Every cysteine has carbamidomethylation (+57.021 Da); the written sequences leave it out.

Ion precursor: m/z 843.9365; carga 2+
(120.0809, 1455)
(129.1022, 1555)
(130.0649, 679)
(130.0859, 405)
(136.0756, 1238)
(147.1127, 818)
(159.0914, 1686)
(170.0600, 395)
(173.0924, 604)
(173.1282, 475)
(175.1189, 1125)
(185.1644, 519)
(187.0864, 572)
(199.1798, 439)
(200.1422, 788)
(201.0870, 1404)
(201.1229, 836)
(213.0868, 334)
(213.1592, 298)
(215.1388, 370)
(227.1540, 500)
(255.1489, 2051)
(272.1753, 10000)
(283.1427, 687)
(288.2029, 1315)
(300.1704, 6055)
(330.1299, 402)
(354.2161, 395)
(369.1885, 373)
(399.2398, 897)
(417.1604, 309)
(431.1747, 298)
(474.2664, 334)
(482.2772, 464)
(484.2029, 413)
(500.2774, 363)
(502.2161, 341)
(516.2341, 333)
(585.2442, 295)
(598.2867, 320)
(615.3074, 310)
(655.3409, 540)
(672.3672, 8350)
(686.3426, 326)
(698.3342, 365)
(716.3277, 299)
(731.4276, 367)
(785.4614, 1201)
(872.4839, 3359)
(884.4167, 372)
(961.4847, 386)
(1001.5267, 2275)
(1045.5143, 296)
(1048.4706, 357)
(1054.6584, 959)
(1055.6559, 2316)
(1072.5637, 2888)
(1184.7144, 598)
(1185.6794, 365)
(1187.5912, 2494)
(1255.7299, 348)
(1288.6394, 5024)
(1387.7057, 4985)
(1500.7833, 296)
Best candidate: WIVTDAESIPTGEIR (confidence 99%)
Elemental formula: C75H119N19O25
Calculated mass: 1685.8625 Da
Explained intensity: 70%
Cleavages seen: 11 of 14
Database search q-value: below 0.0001
Source protein: Aldose 1-epimerase (100118860, A0A7M7H7T3)
Position in protein: 251-265
Neutral mass: 1685.858 Da
Residues the ladder does not order: S8-I9, P10-T11, G12-E13
Peak annotations: 175.12 y1, 288.20 y2, 474.27 y4, 672.37 y6, 872.48 y8, 1001.53 y9, 1072.56 y10, 1187.59 y11, 1288.64 y12, 1387.71 y13, 1500.78 y14, 300.17 b2, 399.24 b3, 615.31 b5, 655.34 y6-NH3, 482.28 b4-H2O, 884.42 b8-H2O, 272.18 a2, 173.09 internal-AE-CO, 173.13 internal-VT-CO, 185.16 internal-IV-CO, 201.09 internal-AE, 201.12 internal-VT, 213.16 internal-IV, 417.16 internal-TDAE, 159.09 immonium W

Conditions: The sample comes from Nasonia vitripennis. Peptides were produced with trypsin as the protease. Analysis was carried out on Q Exactive HF.